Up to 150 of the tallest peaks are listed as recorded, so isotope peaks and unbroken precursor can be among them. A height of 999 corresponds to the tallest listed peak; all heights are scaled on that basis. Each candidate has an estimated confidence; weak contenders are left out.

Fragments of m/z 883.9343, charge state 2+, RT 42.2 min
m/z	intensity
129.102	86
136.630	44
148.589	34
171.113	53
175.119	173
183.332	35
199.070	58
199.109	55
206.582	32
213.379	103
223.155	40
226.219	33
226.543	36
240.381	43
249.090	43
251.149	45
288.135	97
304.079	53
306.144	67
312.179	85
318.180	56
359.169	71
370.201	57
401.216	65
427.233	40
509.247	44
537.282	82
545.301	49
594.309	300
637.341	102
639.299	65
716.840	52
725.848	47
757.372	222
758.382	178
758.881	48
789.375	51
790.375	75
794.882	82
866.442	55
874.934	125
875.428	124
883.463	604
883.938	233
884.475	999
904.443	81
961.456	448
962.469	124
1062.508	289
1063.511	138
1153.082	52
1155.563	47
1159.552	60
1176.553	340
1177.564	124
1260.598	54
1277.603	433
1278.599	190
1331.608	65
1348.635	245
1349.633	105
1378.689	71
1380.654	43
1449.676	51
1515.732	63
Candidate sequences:
- LGFTATNTGFYGPQHR [0.99]
Mods: none
Chemical formula: C80H115N23O23
Precursor mass error: +0.2 ppm
Share of listed intensity explained: 56%
Bonds covered: 13 of 15
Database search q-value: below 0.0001
Measured neutral mass: 1765.854 Da
Order not fixed by the main ion series: L1-G2, P13-Q14
Labelled peaks:
- 961.456: y8+
- 1277.603: y11+
- 1176.553: y10+
- 594.309: y5+
- 1062.508: y9+
- 1348.635: y12+
- 757.372: y6+
- 1278.599: y11+ 13C
- 758.382: y6+ 13C
- 175.119: y1+
- 1063.511: y9+ 13C
- 874.934: precursor-H2O++
- 1177.564: y10+ 13C
- 875.428: precursor-H2O++ 13C
- 1349.633: y12+ 13C
- 288.135: GFT-H2O internal
- 312.179: y2+
- 537.282: y4+
- 904.443: y7+
- 790.375: y14-NH3++
- 306.144: GFT internal
- 401.216: b4-H2O+
- 639.299: y11++
- 1331.608: y12-NH3+
- 318.180: b3+
- 1260.598: y11-NH3+
- 171.113: b2+
- 716.840: y13-NH3++
- 789.375: b8-NH3+
- 1449.676: y13+
- 1155.563: b11-H2O+

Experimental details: Sampled organism(s): Maribacter sp. MAR_2009_72. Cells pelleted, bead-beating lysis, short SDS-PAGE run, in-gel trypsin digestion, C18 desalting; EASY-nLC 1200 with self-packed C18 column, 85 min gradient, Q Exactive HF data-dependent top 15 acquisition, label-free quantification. Sample details: strain: MAR_2009_72 (DSM 29384); material: cells; medium: HaHa_100V with 0.3 g/L casamino acids; treatment: galactose; dose: 2 g/L; time: harvest at OD600 0.25. enzyme=trypsin. Recorded with HCD fragmentation (instrument: Q Exactive HF).